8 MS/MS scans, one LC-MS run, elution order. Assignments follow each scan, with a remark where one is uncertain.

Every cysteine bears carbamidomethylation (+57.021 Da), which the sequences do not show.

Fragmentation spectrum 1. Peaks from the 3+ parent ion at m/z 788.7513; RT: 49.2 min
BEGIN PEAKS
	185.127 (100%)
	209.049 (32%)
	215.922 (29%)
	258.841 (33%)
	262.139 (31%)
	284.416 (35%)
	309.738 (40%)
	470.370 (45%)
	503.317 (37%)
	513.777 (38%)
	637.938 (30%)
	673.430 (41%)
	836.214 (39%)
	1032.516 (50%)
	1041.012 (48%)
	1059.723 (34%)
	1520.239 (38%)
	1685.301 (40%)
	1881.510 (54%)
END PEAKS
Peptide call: AIVGANAFAHTSGIHQDGLLKDK via the M+1 peak (toss-up)
Labelled peaks:
262.14 y2
503.32 y4
673.43 y6
185.13 b2

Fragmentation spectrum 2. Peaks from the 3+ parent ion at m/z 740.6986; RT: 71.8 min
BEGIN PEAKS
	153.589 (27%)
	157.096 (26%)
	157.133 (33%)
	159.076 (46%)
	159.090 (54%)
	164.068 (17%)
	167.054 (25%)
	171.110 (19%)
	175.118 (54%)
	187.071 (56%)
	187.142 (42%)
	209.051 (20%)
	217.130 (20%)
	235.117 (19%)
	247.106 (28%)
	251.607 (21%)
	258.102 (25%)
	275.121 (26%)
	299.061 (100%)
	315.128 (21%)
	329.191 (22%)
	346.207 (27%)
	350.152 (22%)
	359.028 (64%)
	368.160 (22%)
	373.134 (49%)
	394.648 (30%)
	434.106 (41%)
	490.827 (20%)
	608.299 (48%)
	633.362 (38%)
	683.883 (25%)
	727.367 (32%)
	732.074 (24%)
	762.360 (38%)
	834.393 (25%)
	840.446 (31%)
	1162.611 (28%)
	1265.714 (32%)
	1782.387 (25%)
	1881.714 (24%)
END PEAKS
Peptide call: DAADVAM[Oxidation]YTPGSHAGLSVSILK via the M+1 peak (toss-up)
Labelled peaks:
187.14 y3++
1265.71 y13
633.36 y13++
683.88 y14++
187.07 b2
373.13 b4
159.08 a2

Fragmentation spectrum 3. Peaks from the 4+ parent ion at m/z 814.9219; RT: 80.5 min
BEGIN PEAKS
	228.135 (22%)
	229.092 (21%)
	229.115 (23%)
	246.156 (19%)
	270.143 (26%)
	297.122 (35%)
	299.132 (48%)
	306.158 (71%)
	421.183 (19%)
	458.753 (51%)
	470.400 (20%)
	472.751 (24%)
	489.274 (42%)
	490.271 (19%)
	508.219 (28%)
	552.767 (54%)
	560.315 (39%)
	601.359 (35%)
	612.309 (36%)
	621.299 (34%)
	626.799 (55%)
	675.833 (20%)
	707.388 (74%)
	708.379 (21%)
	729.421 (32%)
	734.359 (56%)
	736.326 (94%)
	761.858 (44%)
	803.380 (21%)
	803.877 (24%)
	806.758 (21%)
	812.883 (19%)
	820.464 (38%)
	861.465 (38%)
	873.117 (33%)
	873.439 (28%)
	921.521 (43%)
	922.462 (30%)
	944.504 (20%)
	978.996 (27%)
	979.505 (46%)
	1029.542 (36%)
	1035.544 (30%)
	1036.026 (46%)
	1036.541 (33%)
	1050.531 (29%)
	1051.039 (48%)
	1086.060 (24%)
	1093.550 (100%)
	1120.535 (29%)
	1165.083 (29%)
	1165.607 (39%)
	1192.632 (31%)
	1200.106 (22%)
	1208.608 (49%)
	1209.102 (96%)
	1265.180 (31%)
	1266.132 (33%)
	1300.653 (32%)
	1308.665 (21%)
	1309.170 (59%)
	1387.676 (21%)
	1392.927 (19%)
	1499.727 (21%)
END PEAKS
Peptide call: GVAPNSLSLSGTTLLVSNRNEDYHQLEALR via the M+2 peak (very likely)
PTMs: none
Explained intensity: 27%
Residues whose order the peaks leave open: G1-A3, P4-L7, G11-T12, V16-R19, N20-D22, Y23-H24, L26-R30
Labelled peaks:
601.36 y5
729.42 y6
1029.54 y8
1387.68 y11
922.46 y15++
979.00 y16++
1035.54 y17++
1086.06 y18++
1165.08 y20++
1208.61 y21++
1265.18 y22++
1308.67 y23++
228.14 b3
1200.11 y21-NH3++
708.38 b8-H2O
979.51 y16++ M+1
1209.10 y21++ M+1
1309.17 y23++ M+1

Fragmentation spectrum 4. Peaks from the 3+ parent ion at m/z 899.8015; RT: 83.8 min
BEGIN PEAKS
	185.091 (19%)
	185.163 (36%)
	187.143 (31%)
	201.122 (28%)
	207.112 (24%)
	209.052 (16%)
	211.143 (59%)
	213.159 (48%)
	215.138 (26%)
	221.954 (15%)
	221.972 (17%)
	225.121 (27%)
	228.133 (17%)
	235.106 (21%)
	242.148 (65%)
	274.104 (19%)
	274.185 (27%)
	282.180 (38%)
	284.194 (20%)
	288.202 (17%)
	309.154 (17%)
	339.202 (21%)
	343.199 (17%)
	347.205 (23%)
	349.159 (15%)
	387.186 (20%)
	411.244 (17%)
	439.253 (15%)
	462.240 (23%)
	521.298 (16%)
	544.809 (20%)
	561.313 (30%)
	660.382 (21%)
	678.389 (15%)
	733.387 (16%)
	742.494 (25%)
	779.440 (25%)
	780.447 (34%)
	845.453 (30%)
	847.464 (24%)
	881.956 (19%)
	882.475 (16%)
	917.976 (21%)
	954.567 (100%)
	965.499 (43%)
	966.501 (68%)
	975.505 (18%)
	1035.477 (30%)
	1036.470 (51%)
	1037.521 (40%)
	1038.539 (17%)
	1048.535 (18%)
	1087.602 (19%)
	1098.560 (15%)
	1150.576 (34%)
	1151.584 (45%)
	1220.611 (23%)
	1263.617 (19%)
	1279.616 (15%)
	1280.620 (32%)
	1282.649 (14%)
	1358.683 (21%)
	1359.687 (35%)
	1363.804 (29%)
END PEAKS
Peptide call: AYGCPLVEVTGGEPLAQPDAAALLKR via the M+1 peak (toss-up)
Labelled peaks:
742.49 y7
954.57 y9
1363.80 y13
235.11 b2
845.45 y17-H2O++
207.11 a2

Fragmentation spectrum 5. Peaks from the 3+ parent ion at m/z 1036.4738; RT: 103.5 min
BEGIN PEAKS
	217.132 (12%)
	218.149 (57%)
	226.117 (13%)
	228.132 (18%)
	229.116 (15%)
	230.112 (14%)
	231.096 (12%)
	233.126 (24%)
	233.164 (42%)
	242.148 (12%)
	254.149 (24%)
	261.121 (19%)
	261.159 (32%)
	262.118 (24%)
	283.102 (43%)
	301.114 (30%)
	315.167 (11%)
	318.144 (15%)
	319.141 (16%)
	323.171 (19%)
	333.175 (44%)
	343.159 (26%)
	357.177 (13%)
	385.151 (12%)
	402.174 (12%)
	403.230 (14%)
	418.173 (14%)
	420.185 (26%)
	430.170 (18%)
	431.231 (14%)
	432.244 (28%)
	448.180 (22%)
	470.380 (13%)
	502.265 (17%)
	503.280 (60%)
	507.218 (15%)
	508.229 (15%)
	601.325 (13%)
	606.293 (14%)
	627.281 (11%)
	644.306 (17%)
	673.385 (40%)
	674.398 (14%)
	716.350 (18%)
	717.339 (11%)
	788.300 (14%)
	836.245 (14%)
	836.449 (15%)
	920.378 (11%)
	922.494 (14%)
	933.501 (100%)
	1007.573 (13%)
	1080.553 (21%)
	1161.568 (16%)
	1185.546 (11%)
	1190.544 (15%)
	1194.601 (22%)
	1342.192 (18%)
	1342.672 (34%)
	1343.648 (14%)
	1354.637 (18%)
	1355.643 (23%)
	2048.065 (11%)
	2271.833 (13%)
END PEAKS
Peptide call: EGNFITQWGGFGN[Deamidated]GDGQFNFPYGIAVDAK (likely); alternatively EGNFITQWGGFGNGDGQFN[Deamidated]FPYGIAVDAK (long shot)
Labelled peaks (top candidate):
218.15 y2
333.18 y3
432.24 y4
503.28 y5
673.39 y7
836.45 y8
933.50 y9
1194.60 y11
301.11 b3
448.18 b4
315.17 y3-H2O
283.10 b3-H2O
430.17 b4-H2O
644.31 b6-H2O
420.19 a4
242.15 internal GIA
262.12 internal GGF
318.14 internal PYG
319.14 internal GNF
357.18 internal AVDA
502.27 internal PYGIA

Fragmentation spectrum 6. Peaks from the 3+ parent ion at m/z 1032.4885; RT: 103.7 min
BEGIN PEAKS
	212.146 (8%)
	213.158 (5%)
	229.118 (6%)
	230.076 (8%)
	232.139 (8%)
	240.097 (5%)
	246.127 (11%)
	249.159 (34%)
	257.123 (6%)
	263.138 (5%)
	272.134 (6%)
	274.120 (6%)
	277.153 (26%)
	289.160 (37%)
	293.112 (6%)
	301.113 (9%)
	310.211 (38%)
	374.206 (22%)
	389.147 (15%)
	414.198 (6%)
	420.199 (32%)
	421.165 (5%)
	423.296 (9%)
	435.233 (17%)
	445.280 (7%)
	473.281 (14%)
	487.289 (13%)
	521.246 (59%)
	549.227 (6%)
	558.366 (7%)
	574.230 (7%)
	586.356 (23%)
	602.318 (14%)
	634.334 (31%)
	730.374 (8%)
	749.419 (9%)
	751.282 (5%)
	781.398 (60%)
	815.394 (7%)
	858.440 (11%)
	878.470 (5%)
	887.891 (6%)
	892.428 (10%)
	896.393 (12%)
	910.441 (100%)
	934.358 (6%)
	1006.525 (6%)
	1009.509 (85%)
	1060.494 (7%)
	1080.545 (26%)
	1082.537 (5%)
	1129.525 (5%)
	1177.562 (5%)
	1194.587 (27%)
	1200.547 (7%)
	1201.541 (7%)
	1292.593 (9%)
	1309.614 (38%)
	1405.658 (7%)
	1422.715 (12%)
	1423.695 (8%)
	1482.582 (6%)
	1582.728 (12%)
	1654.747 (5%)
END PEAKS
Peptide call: LYP[Oxidation]IVYEQQSDSACLDNAVEFLTMGGR via the M+3 peak (very likely)
PTMs: oxidation on P3
Explained intensity: 68%
Residues whose order the peaks leave open: L1-Y2, P3-A13, C14-L15, G26-R27
Labelled peaks:
232.14 y2
289.16 y3
420.20 y4
521.25 y5
634.33 y6
781.40 y7
910.44 y8
1009.51 y9
1080.55 y10
1194.59 y11
1309.61 y12
1582.73 y14
277.15 b2
272.13 y3-NH3
892.43 y8-H2O
1177.56 y11-NH3
1292.59 y12-NH3
249.16 a2
213.16 internal IV
229.12 internal LD
230.08 internal DN
246.13 internal CL-CO
257.12 internal QQ
263.14 internal VY
274.12 internal CL
293.11 internal YE
301.11 internal DNA
389.15 internal CLD
414.20 internal LDNA
549.23 internal YEQQ

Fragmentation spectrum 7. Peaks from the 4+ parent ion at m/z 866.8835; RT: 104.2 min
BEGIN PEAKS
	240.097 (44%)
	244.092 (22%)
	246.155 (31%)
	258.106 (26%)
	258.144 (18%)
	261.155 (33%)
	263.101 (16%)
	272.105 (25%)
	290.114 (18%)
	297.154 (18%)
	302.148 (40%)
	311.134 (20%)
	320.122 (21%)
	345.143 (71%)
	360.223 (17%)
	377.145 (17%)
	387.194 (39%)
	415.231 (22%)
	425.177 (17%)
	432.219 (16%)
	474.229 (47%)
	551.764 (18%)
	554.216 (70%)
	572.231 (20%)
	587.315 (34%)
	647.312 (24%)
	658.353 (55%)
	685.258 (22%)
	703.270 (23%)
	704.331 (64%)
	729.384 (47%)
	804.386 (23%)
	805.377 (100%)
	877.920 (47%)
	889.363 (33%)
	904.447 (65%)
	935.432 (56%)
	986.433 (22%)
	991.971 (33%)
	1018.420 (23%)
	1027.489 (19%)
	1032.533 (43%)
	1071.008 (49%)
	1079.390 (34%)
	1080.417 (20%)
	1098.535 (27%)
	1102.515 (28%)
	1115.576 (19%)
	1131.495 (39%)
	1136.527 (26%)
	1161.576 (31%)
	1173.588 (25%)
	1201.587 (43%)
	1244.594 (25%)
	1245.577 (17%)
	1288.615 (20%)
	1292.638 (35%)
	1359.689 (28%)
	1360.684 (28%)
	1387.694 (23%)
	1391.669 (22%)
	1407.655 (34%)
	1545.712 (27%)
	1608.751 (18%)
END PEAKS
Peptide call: EQANEMFGDGIMSAIDFSLDMEKVTGSQGEAR via the M+1 peak (near certain)
PTMs: none
Explained intensity: 55%
Residues whose order the peaks leave open: E1-Q2, A3-E5, F7-G10, S18-L19, S27-Q28, G29-E30, A31-R32
Labelled peaks:
246.16 y2
432.22 y4
647.31 y6
704.33 y7
805.38 y8
904.45 y9
1032.53 y10
1161.58 y11
1292.64 y12
1407.66 y13
804.39 y15++
877.92 y16++
935.43 y17++
991.97 y18++
1027.49 y19++
1071.01 y20++
1136.53 y21++
258.11 b2
572.23 b5
703.27 b6
1079.39 b10
240.10 b2-H2O
311.13 b3-H2O
425.18 b4-H2O
554.22 b5-H2O
685.26 b6-H2O
244.09 internal NE
258.14 internal EK
263.10 internal DF
272.11 internal MSA-H2O
290.11 internal MSA
320.12 internal FGD
377.15 internal FGDG

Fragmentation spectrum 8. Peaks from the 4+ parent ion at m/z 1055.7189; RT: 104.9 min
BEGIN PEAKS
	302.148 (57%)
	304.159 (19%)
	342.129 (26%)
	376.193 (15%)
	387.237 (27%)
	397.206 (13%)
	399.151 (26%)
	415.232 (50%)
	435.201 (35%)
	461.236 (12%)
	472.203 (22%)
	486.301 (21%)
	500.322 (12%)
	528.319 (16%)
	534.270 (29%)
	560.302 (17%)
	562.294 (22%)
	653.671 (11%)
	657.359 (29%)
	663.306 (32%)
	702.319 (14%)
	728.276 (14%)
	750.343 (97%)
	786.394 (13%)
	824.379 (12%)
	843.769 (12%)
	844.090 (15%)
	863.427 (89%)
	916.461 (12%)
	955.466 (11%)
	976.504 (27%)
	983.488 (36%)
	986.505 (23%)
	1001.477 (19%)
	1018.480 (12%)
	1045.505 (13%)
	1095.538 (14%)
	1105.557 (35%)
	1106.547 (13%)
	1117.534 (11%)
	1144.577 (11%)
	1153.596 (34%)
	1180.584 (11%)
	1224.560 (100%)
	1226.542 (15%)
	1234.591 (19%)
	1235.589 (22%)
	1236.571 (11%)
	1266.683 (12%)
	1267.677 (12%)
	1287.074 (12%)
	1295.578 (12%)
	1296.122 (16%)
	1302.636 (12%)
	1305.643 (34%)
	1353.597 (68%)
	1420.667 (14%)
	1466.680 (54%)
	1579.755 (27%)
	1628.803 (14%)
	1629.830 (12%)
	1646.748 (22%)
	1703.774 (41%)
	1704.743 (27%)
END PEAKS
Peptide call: NQSDGSSITNTVGHN[Deamidated]GTYSVFWYGPEDAEEILSEVMER (toss-up); alternatively NQSDGSSITNTVGHNGTYSVFWYGPEDAEEILSEVMER via the M+1 peak (long shot); alternatively NQSDGSSITN[Deamidated]TVGHNGTYSVFWYGPEDAEEILSEVMER (long shot); alternatively N[Deamidated]QSDGSSITNTVGHNGTYSVFWYGPEDAEEILSEVMER (long shot)
Deamidation and a 13C precursor both add about 1 Da.
Labelled peaks (top candidate):
304.16 y2
435.20 y3
534.27 y4
663.31 y5
750.34 y6
863.43 y7
976.50 y8
1105.56 y9
1234.59 y10
1305.64 y11
1420.67 y12
1646.75 y14
1703.77 y15
702.32 y12-NH3++
302.15 a3
342.13 internal PED
399.15 internal GPED
1235.59 y10 M+1

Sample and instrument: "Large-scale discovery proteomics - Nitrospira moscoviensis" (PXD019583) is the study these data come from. The sample originates from Nitrospira moscoviensis. Recorded for this sample: run type: fraction series; strain: M-1; genome: NZ_CP011801.1; material: cells; medium: NOB mineral salts medium with nitrite; setting: membrane bioreactor, steady state; extract: soluble protein fraction, high pH reversed-phase fractionated; fraction: high pH fraction 6. Enzymatic digestion was performed using trypsin. Instrument = Q Exactive.